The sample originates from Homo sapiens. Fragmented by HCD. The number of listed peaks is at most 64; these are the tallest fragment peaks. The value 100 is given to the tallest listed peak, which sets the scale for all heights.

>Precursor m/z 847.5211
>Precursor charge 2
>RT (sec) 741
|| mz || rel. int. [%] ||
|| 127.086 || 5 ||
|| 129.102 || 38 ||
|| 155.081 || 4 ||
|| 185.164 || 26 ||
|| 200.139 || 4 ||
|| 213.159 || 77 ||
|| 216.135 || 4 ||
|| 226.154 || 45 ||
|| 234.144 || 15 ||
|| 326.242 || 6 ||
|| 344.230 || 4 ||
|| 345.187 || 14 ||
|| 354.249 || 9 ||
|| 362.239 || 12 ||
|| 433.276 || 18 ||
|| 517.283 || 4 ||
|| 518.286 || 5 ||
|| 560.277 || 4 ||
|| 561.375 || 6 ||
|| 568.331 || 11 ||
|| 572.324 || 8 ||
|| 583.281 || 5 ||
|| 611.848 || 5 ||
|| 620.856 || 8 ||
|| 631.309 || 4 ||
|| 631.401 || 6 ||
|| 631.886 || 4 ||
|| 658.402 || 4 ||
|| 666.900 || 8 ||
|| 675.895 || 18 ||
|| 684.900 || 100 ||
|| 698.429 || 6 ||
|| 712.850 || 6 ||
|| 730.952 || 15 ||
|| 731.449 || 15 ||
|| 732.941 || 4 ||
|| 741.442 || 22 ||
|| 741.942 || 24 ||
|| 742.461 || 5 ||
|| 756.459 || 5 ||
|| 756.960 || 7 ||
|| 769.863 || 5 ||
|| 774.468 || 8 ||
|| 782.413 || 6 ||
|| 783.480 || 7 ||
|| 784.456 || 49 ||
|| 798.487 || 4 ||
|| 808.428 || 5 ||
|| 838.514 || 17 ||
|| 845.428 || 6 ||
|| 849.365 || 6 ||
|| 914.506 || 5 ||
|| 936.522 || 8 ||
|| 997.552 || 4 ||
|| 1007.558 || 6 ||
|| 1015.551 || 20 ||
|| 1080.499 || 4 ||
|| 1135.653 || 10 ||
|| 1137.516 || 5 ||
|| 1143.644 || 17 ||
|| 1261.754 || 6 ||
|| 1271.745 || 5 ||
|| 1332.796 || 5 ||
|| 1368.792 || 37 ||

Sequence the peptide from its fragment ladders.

Taking the precursor at m/z 847.5211 with its charge of 2+, we get a neutral mass of 1693.028 Da.

y series from the C-terminal end, starting value H2O + H+ (19.018):
y2 234.144: +215.126 = a gap that could be K + S
y3 362.239: +128.095 = K
y4 433.276: +71.037 = A
y5 561.375: +128.099 = K
y6 698.429: +137.054 = H
y8 914.506: +216.077 = a gap that could be D + T, or E + S
y9 1015.551: +101.045 = T
y10 1143.644: +128.093 = K
y11 1271.745: +128.101 = K
y12 1368.792: +97.047 = P
Gap from the last y ion to MH+: 325.24 = an open gap

b ladder as read from the N-terminus, with a proton (1.007) as the base:
b2 213.159: +212.152 = a gap that could be L/I + V
b3 326.242: +113.083 = L/I
b? 1261.754: +935.512 = an open gap
b? 1332.796: +71.042 = A
Subtract the last b ion from the whole peptide (MH+, less water): 343.23 = an open gap

That gives {212.152}LPKKT{216.077}HKAK{215.126}; these steps do not settle the rest. Mass does not tell L from I, so L stands for either.

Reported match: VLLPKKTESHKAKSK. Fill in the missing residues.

- VL: calculated 212.152, observed 212.152
- ES: calculated 216.075, observed 216.077
- SK: calculated 215.127, observed 215.126
Whole peptide: calculated 1693.025 Da, measured 1693.028.

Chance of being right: 99%
Labelled peaks:
* 234.144 = y2 +SK
* 362.239 = y3 +K
* 433.276 = y4 +A
* 561.375 = y5 +K
* 698.429 = y6 +H
* 914.506 = y8 +ES
* 1015.551 = y9 +T
* 1143.644 = y10 +K
* 572.324 = y10^2
* 1271.745 = y11 +K
* 1368.792 = y12 +P
* 684.900 = y12^2
* 741.442 = y13^2 +L
* 213.159 = b2 +VL
* 326.242 = b3 +L
* 1261.754 = b11
* 1332.796 = b12 +A
* 666.900 = b12^2
* 730.952 = b13^2 +K
* 774.468 = b14^2 +S
* 129.102 = y1-H2O
* 216.135 = y2-H2O
* 344.230 = y3-H2O
* 675.895 = y12-H2O^2
* 185.164 = a2
* 838.514 = precursor-H2O^2
* 200.139 = internal KA
* 226.154 = internal PK
* 354.249 = internal PKK
* 731.449 = b13^2 13C
* 741.942 = y13^2 13C